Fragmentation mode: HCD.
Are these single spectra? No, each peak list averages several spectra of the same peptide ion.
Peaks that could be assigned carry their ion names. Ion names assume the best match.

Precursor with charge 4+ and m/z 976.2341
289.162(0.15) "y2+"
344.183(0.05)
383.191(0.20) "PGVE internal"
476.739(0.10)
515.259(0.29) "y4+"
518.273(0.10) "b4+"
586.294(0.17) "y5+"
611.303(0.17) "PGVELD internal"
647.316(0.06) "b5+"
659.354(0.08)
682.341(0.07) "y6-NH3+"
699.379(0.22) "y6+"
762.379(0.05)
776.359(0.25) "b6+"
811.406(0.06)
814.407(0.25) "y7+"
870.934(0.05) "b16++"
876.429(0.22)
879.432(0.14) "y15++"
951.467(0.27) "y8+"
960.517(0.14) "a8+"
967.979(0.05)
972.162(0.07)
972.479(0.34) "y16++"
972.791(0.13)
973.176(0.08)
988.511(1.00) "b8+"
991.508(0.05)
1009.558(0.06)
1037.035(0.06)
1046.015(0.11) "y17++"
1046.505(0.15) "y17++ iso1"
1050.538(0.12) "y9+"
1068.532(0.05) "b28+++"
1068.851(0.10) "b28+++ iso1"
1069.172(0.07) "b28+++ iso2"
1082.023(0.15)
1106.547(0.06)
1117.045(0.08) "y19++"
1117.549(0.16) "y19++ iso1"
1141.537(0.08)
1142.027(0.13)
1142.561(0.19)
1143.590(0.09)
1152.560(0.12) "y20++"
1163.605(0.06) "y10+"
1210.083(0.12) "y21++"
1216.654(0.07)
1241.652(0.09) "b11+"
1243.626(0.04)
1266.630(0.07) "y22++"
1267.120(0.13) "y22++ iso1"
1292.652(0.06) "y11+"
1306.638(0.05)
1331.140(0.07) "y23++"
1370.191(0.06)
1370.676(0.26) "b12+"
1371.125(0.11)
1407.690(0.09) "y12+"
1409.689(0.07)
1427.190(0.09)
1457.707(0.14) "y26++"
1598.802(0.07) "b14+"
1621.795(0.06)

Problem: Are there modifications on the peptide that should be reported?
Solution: No modifications to list.

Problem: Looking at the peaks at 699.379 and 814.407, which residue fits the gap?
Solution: The difference is 115.028, which corresponds to aspartate (D), residue mass 115.027.

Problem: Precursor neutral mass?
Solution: M = (m/z − 1.00728) × 4 = 3900.907 Da.

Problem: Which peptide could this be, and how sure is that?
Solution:
* RFVDEEVLPGVELDAAAFWHNVDEIVHDLAPENR, probability 99%

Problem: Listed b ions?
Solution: b4, b5, b6, b8, b11, b12, b14, b16 and b28.

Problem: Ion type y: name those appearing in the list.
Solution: y2, y4, y5, y6, y7, y8, y9, y10, y11, y12, y15, y16, y17, y19, y20, y21, y22, y23 and y26.

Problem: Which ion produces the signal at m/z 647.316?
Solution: Identity of m/z 647.316: b5+ - the first 5 residues (RFVDE), charge 1+.